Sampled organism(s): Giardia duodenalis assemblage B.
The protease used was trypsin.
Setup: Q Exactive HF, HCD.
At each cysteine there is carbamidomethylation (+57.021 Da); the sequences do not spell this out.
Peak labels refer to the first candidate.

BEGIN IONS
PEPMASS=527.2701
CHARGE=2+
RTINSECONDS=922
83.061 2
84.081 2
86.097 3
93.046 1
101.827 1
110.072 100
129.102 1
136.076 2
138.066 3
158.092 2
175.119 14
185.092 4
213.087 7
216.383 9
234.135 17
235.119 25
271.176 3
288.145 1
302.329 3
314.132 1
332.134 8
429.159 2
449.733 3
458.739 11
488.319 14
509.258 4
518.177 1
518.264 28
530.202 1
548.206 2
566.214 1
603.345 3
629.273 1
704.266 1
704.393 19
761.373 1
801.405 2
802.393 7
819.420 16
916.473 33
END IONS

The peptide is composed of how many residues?
Number of residues: 9.

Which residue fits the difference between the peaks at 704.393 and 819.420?
Observed 115.027, residue mass 115.027, matched to aspartate (D).

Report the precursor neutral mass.
Applying (m/z − 1.00728) × 2 yields 1052.526 Da.

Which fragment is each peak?
175.119 (y1), 488.319 (y4), 603.345 (y5), 704.393 (y6), 819.420 (y7), 916.473 (y8), 458.739 (y8++), 235.119 (b2), 566.214 (b5), 158.092 (y1-NH3), 271.176 (y2-NH3), 801.405 (y7-H2O), 802.393 (y7-NH3), 449.733 (y8-H2O++), 332.134 (b3-H2O), 548.206 (b5-H2O), 518.264 (prec-H2O++), 185.092 (internal-PD-CO), 213.087 (internal-PD), 314.132 (internal-PDT), 429.159 (internal-PDTD), 629.273 (internal-PDTDTV), 86.097 (immonium L/I), 110.072 (immonium H)

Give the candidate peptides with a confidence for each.
1. HPDTDTVIR, very strong

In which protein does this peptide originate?
Alpha-7.2 giardin (QR46_4330, A0A132NNN3), residues 168 to 176.

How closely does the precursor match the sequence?
m/z calculated: 527.2698. Resulting error: +0.5 ppm.

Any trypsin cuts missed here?
None present.

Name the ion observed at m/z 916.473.
For m/z 916.473, the assignment is y8: the last 8 residues (PDTDTVIR), charge 1+.